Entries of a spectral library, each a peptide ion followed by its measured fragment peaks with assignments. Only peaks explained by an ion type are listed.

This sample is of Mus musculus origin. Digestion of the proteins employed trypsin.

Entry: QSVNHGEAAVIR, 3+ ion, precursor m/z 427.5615
```text
mz 101.071 relInt 607 label a1
mz 102.055 relInt 1130 label Imm-E
mz 110.072 relInt 3003 label Imm-H
mz 175.119 relInt 2143 label y1
mz 216.098 relInt 1394 label b2
mz 274.632 relInt 720 label b5-H2O^2
mz 288.203 relInt 1199 label y2
mz 303.142 relInt 537 label b6-H2O^2
mz 320.692 relInt 9999 label y6-H2O^2
mz 367.664 relInt 497 label b7-H2O^2
mz 387.271 relInt 1459 label y3
mz 411.195 relInt 694 label b4-H2O
mz 421.557 relInt 743 label prec-H2O^3
mz 458.309 relInt 1302 label y4
mz 529.346 relInt 1440 label y5
mz 640.377 relInt 7314 label y6-H2O
mz 658.388 relInt 569 label y6
mz 715.406 relInt 2047 label y7
mz 735.303 relInt 697 label b7-NH3
mz 806.345 relInt 563 label b8-NH3
```
Certainty: near certain

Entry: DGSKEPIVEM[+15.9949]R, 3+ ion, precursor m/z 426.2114
```text
mz 175.119 relInt 7612 label y1
mz 258.155 relInt 3757 label y2-CH4SO
mz 387.198 relInt 5045 label y3-CH4SO
mz 451.195 relInt 4609 label y3
mz 486.268 relInt 9999 label y4-CH4SO
mz 517.223 relInt 4724 label b5
mz 550.262 relInt 8799 label y4
mz 614.277 relInt 4564 label b6
```
Certainty: near certain

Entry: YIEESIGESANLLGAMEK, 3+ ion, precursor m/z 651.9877
```text
mz 102.055 relInt 1359 label Imm-E
mz 104.053 relInt 837 label Imm-M
mz 129.102 relInt 2529 label y1-H2O
mz 136.076 relInt 6059 label Imm-Y
mz 147.113 relInt 1867 label y1
mz 159.076 relInt 1000 label int(SA)
mz 173.128 relInt 1317 label int(SI-CO)
mz 187.071 relInt 1424 label int(GE)
mz 200.139 relInt 1821 label int(NL-CO)
mz 201.123 relInt 1350 label int(SI)
mz 228.133 relInt 1114 label int(NL)
mz 249.160 relInt 6103 label a2
mz 258.145 relInt 1712 label y2-H2O
mz 259.092 relInt 978 label int(EE)
mz 273.119 relInt 973 label int(SAN)
mz 276.156 relInt 1586 label y2
mz 277.155 relInt 2549 label b2
mz 328.114 relInt 1382 label int(EES-H2O)
mz 346.123 relInt 949 label int(EES)
mz 407.196 relInt 2215 label y3
mz 478.235 relInt 1215 label y4
mz 535.253 relInt 9999 label y5
mz 604.258 relInt 1254 label b5-H2O
mz 648.337 relInt 8119 label y6
mz 761.424 relInt 2220 label y7
mz 875.466 relInt 2649 label y8
mz 1033.531 relInt 1044 label y10
```
Certainty: near certain